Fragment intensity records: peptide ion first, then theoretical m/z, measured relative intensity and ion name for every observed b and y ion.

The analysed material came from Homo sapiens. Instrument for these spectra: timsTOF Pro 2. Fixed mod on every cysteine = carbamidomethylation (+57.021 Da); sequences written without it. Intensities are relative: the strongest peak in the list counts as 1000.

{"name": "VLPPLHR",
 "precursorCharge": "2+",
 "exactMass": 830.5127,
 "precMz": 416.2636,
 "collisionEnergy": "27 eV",
 "mz": [522.315, 312.178, 425.262, 732.452, 619.367],
 "abundance": [1000, 86, 81, 73, 27],
 "label": ["y4", "y2", "y3", "y6", "y5"]}

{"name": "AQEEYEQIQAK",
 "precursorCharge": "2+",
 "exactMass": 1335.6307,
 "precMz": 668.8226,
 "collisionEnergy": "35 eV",
 "mz": [459.293, 147.113, 716.394, 879.457, 346.208, 458.188, 1137.542, 1008.500],
 "abundance": [1000, 966, 746, 729, 491, 390, 356, 220],
 "label": ["y4", "y1", "y6", "y7", "y3", "b4", "y9", "y8"]}

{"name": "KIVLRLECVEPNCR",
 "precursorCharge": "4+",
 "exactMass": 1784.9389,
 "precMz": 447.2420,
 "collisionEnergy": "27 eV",
 "mz": [546.245, 273.626, 335.150, 532.218, 449.193, 341.255, 723.524, 242.186, 506.802, 426.787, 1012.597, 610.440],
 "abundance": [1000, 281, 271, 255, 234, 224, 219, 141, 130, 125, 62, 52],
 "label": ["y4", "y4++", "y2", "y8++", "y3", "b3", "b6", "b2", "b8++", "b7++", "b8", "b5"]}

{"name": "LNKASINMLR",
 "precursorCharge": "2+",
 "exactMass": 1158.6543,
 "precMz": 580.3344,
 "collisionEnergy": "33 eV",
 "mz": [804.440, 733.403, 533.286, 427.266, 288.203, 646.370, 419.243, 356.229, 514.298, 932.535, 1046.578],
 "abundance": [1000, 596, 550, 532, 459, 422, 266, 257, 220, 193, 119],
 "label": ["y7", "y6", "y4", "b4", "y2", "y5", "y3", "b3", "b5", "y8", "y9"]}

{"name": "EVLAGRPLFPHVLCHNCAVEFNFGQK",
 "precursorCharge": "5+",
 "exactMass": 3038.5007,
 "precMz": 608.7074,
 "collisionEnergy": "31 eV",
 "mz": [740.373, 332.193, 342.202, 725.830, 1199.551, 593.304, 479.261, 869.415, 911.922, 1039.521, 968.484],
 "abundance": [1000, 820, 705, 603, 590, 500, 474, 295, 269, 154, 128],
 "label": ["y6", "y3", "b3", "y12++", "y10", "y5", "y4", "y7", "y15++", "y9", "y8"]}

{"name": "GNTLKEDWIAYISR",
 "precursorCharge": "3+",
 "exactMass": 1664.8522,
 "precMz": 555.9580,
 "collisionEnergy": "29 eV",
 "mz": [538.298, 609.336, 273.119, 375.235, 386.203, 262.151, 944.447, 758.368],
 "abundance": [1000, 953, 788, 765, 741, 506, 235, 129],
 "label": ["y4", "y5", "b3", "y3", "b4", "y2", "b8", "b7"]}

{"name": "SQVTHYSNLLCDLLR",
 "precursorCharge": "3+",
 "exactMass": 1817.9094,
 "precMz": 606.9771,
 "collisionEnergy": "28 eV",
 "mz": [516.314, 676.345, 459.209, 553.273, 401.287, 1030.495, 917.411, 789.429, 1016.556, 803.368, 515.751, 716.336, 315.166, 802.417, 1143.579, 752.882, 866.446, 1266.651, 1103.588, 902.513],
 "abundance": [1000, 898, 657, 639, 583, 556, 546, 463, 417, 407, 343, 315, 269, 269, 269, 222, 204, 204, 130, 111],
 "label": ["y4", "y5", "b8++", "b5", "y3", "b9", "b8", "y6", "y8", "b7", "b9++", "b6", "b3", "y13++", "b10", "y12++", "y14++", "y10", "y9", "y7"]}

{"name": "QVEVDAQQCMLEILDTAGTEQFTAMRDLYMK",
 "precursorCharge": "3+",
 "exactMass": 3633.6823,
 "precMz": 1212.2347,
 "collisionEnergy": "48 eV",
 "mz": [1497.197, 1027.506, 1045.998, 642.309, 1431.624, 817.389, 1289.124, 571.272, 1223.603, 456.245, 1590.229, 554.301, 1532.724, 1639.764, 845.900, 1532.716, 770.368, 1302.582, 881.419, 1369.139],
 "abundance": [1000, 800, 729, 671, 557, 371, 371, 343, 329, 314, 314, 300, 300, 300, 171, 171, 157, 157, 143, 143],
 "label": ["y25++", "y8", "y18++", "b6", "b12", "y13++", "y22++", "b5", "y21++", "b4", "y27++", "y4", "y12", "y28++", "y14++", "y26++", "b7", "b11", "y15++", "y23++"]}

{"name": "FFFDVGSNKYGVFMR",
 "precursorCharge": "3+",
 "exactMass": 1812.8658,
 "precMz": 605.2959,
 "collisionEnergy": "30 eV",
 "mz": [760.372, 686.838, 579.790, 772.381, 629.324, 1014.519, 1158.572, 295.144, 507.763, 609.318, 833.906, 453.228, 820.384],
 "abundance": [1000, 944, 620, 605, 451, 408, 324, 282, 183, 183, 169, 141, 141],
 "label": ["y13++", "y12++", "y10++", "y6", "y11++", "y8", "y10", "b2", "y8++", "y5", "y14++", "y3", "b14++"]}